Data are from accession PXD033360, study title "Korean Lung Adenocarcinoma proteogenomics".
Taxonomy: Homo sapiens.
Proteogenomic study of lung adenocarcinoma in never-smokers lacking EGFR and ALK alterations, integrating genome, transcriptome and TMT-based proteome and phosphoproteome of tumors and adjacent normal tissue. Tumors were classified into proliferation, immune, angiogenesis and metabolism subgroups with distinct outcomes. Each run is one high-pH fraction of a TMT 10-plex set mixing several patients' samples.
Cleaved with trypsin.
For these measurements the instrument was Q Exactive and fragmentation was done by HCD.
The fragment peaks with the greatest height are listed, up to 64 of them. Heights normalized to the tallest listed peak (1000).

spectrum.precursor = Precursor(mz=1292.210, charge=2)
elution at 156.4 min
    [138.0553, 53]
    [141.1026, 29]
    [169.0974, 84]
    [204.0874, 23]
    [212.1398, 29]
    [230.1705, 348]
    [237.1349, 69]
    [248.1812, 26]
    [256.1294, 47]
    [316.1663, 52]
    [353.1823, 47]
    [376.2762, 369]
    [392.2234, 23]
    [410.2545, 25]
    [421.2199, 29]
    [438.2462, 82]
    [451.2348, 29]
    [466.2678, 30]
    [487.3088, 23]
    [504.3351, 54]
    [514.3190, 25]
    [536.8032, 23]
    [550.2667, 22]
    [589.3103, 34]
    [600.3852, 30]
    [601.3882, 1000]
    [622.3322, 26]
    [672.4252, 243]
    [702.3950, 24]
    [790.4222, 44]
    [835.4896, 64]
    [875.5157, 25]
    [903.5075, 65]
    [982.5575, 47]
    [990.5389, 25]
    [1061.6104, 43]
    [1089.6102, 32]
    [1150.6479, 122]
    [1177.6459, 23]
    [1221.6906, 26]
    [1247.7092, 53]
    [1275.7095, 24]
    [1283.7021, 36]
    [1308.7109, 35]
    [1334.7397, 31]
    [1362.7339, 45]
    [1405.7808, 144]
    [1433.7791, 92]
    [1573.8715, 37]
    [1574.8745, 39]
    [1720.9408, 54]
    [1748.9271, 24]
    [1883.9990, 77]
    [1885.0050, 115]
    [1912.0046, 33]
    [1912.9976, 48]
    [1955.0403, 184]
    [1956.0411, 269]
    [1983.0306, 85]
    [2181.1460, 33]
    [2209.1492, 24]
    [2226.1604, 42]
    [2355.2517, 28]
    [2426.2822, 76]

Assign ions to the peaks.
y1 +K[TMT6plex] 376.2762 | y2 +Q 504.3351 | y3 +P 601.3882 | y4 +A 672.4252 | y5 +Y 835.4896 | y6 +F 982.5575 | y8 +PA 1150.6479 | y9 +A 1221.6906 | y10 +S 1308.7109 | b4 438.2462 | b6 +PS 622.3322 | b8 +PA 790.4222 | b9 +I 903.5075 | b10 +S 990.5389 | b11 +V 1089.6102 | b13 +SV 1275.7095 | b14 +S 1362.7339 | b15 +A 1433.7791 | b18 +PAF 1748.9271 | b19 +Y 1912.0046 | b20 +A 1983.0306 | y2-NH3 487.3088 | b4-NH3 421.2199 | a4 410.2545 | a9 875.5157 | a11 1061.6104 | a13 1247.7092 | a14 1334.7397 | a15 1405.7808 | a18 1720.9408 | a19 1883.9990 | a20 1955.0403 | precursor-NH3^2 1283.7021 | int. AP-CO 141.1026 | int. AP 169.0974 | int. SPA 256.1294 | int. PAF 316.1663 | int. PSPA 353.1823 | int. PSPAI 466.2678 | int. PAFYA 550.2667 | cleaved tag 230.1705 | a19+i 1885.0050 | b19+i 1912.9976 | a20+i 1956.0411

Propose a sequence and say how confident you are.
[Acetyl]-AAPRPSPAISVSVSAPAFYAPQK[TMT6plex] [very high, 99%]

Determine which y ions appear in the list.
y1, y2, y3, y4, y5, y6, y8, y9 and y10.

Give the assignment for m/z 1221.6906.
The peak at m/z 1221.6906 is y9: the last 9 residues (APAFYAPQK), charge 1+.

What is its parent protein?
Zyxin (ZYX, Q15942), residues 2 to 24.